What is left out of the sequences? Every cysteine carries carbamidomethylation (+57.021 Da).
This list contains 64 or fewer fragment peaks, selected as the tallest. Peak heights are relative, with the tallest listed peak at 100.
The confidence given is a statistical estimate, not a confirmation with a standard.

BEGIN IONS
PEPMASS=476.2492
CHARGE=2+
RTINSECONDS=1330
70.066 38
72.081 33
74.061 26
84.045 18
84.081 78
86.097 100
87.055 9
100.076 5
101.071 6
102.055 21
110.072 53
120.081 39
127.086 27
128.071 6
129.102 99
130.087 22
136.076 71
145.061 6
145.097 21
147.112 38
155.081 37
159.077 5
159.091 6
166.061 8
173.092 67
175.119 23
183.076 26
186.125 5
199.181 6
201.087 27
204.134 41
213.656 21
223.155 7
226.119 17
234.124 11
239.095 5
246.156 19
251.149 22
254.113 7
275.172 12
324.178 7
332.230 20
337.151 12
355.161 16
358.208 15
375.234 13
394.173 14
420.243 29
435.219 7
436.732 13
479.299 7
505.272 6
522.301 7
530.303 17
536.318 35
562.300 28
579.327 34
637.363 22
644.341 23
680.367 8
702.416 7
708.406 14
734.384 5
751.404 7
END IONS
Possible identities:
1. EAATGFK(carb)GK (90%)
Molecular formula: C41H66N12O14
Taxon: Dreissena polymorpha
Neutral mass: 950.484 Da
Order not fixed by the main ion series: E1-A2
Fragment assignments: 129.10 y1-H2O | 84.08 Imm-K-NH3 | 173.09 a2 | 204.13 y2 | 120.08 Imm-F | 147.11 y1 | 579.33 y5 | 562.30 y5-NH3 | 201.09 b2 | 74.06 Imm-T | 183.08 b2-H2O | 130.09 y1-NH3 | 102.06 a1 | 84.05 Imm-E-H2O | 355.16 b4-H2O | 358.21 y3-NH3 | 375.23 y3 | 680.37 y6 | 254.11 b3-H2O | 522.30 y4 | 751.40 y7 | 505.27 y4-NH3 | 186.13 y2-H2O | 734.38 y7-NH3

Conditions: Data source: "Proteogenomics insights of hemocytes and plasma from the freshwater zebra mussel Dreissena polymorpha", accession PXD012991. The origin of the sample is Dreissena polymorpha. Protease used: trypsin. The mass spectrometer used for acquisition was Q Exactive.